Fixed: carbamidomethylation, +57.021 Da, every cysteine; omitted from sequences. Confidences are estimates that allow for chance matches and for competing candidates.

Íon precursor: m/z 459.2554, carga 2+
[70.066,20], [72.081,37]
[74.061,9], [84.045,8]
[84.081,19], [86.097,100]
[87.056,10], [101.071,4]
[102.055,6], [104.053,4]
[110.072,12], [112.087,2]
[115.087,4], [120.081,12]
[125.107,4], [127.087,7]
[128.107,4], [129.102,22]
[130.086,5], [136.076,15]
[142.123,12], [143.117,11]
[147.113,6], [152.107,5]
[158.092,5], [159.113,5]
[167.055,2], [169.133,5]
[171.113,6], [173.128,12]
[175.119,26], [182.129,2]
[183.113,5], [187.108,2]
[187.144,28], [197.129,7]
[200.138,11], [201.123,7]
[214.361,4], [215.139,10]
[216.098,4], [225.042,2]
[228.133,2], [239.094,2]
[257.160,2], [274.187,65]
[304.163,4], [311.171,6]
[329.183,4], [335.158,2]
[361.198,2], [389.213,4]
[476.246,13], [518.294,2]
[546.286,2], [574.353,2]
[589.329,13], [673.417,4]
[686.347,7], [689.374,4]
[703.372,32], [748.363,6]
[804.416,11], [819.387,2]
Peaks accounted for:
y1	175.119
y2	274.187
y3	389.213
y4	476.246
y5	589.329
y6	703.372
y7	804.416
b2	215.139
b3	329.183
y1-NH3	158.092
y2-NH3	257.160
y6-NH3	686.347
b2-H2O	197.129
b3-H2O	311.171
a2	187.144
int LS-CO	173.128
int LS-H2O	183.113
int NL-CO	200.138
int LS	201.123
int TN	216.098
int NL	228.133
imm. V	72.081
imm. T	74.061
imm. L/I	86.097
imm. N	87.056
imm. R-NH3	112.087
Best hit: LTNLSDVR
Confidence: very strong, 99%
Competing matches: none in contention
Formula: C38H68N12O14
Calculated monoisotopic mass: 916.4978 Da
Mass error: -1.7 ppm
Backbone bonds with an ion: 7 of 7
Protein: VWFA domain-containing protein (DPMN_102239, A0A9D4RAP8)
Organism: Dreissena polymorpha
Neutral mass: 916.496 Da
Order not fixed by the main ion series: none

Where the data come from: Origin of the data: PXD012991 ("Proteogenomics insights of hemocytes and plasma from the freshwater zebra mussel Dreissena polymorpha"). Species sampled: Dreissena polymorpha. The protease here was trypsin. Acquired on Q Exactive.